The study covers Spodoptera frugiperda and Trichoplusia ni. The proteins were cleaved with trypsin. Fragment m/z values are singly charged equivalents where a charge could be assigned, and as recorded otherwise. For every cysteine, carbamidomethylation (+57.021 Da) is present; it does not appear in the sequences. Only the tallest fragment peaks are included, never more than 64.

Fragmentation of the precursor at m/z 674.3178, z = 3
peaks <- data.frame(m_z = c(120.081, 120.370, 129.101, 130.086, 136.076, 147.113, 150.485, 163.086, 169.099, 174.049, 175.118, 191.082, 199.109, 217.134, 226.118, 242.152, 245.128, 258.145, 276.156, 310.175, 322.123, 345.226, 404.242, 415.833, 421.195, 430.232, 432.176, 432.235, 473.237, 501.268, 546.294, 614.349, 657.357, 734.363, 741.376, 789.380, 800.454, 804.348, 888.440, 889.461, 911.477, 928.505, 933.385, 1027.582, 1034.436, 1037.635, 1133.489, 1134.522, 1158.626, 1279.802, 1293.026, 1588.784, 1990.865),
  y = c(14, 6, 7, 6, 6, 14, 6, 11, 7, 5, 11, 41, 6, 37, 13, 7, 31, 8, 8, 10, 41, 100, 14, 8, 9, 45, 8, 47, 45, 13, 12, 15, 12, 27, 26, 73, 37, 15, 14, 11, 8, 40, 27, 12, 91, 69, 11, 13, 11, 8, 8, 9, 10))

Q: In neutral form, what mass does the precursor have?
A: The m/z less the proton mass (1.00728), all multiplied by 3, is 2019.932 Da.

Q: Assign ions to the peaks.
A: 147.11 y1, 310.18 y2, 473.24 y3, 804.35 y6, 933.39 y7, 1034.44 y8, 1133.49 y9, 199.11 b2, 546.29 b5, 789.38 b7, 888.44 b8, 129.10 y1-H2O, 130.09 y1-NH3, 258.15 a3, 120.08 immonium F, 136.08 immonium Y

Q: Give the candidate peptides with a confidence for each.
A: TPSFIQDVVTEDTDYYK
ID confidence: almost certain
Other contenders: none found

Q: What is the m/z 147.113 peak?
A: Ion: y1. m/z: 147.113. Corresponds to the last residue (K), charge 1+.